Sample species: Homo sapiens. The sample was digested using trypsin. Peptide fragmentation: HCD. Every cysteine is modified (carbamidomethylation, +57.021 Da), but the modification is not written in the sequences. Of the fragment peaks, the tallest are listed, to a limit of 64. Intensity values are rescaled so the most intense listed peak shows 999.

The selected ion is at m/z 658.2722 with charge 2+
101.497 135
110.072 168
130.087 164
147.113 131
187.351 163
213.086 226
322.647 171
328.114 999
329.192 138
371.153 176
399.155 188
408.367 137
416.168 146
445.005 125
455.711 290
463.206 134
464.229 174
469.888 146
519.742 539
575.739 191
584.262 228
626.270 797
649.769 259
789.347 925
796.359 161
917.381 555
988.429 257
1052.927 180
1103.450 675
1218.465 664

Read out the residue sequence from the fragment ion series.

Precursor m/z = 658.2722, charge = 2+, neutral mass = 1314.530 Da.

y-ion ladder, read starting at the C-terminus, from H2O plus a proton (19.018):
y ion 463.206: +444.188 = a gap of unknown composition
y ion 626.270: +163.064 = Y
y ion 789.347: +163.077 = Y
y ion 988.429: +199.082 = perhaps A + Q (order unknown)
y ion 1103.450: +115.021 = D
y ion 1218.465: +115.015 = D
From the final y ion to the full peptide (MH+): 97.07 = P

b ladder, read from the N-terminal end, beginning with a proton (1.007):
b2 213.086: +212.079 = perhaps D + P (order unknown)
b3 328.114: +115.028 = D
b4 399.155: +71.041 = A

Given the precursor mass, the b ion at 399.155 and the y ion at 789.347 break bonds that are 128.04 apart: Q

Together the steps give PDDAQYY[444.188], with each open stretch written as its mass.

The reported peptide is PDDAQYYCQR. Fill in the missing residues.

444.188: C(cam)QR, 444.190 by calculation
Calculated mass 1314.530 Da; observed 1314.530 Da.

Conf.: 99%
Marked peaks: {"b3": 328.114, "y5": 789.347, "y4": 626.270, "y8": 1103.450, "y9": 1218.465, "y6": 917.381, "prec-NH3(2+)": 649.769, "y7": 988.429, "b2": 213.086, "b4": 399.155, "a4": 371.153, "y3": 463.206}